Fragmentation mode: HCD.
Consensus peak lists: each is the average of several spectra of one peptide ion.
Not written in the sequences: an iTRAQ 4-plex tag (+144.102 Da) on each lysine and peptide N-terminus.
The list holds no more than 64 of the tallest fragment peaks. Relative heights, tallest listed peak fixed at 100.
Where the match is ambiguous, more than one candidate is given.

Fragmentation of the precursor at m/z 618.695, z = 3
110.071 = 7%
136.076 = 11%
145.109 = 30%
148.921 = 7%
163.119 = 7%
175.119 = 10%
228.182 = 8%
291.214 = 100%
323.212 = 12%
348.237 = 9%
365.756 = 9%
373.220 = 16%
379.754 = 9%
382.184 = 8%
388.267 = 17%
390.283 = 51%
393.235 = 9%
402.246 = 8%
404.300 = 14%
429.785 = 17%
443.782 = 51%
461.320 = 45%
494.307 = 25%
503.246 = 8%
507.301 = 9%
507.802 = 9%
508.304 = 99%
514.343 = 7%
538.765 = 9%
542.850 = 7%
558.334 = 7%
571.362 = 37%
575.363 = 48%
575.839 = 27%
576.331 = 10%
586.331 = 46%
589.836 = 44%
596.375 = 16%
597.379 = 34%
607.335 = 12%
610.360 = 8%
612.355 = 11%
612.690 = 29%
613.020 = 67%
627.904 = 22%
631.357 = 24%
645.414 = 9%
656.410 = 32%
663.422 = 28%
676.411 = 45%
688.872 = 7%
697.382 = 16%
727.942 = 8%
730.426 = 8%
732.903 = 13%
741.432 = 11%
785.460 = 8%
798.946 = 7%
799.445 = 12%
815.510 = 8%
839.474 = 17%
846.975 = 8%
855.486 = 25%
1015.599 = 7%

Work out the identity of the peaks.
y1: 291.21
y2: 390.28
y3: 461.32
y4: 575.36
y5: 676.41
y6: 839.47
y10++: 741.43
y11++: 798.95
b2: 373.22
b3: 645.41
b3++: 323.21
b4++: 379.75
b5++: 443.78
b6: 1015.60
b6++: 508.30
b7++: 589.84
b9++: 697.38
b10++: 732.90
y4-NH3: 558.33
b8-H2O++: 631.36
b9-NH3++: 688.87
precursor-H2O+++: 612.69
precursor-NH3+++: 613.02
int(KLQ): 514.34
Imm-Y: 136.08
intact tag: 145.11
y11++ isotope: 799.45

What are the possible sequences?
IDKLQEYTNAVK (very high)

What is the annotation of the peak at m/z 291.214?
m/z 291.214 is labelled y1, which refers to the last residue (K), charge 1+.

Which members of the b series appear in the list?
b2, b3, b4, b5, b6, b7, b9 and b10.

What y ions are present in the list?
y1, y2, y3, y4, y5, y6, y10 and y11.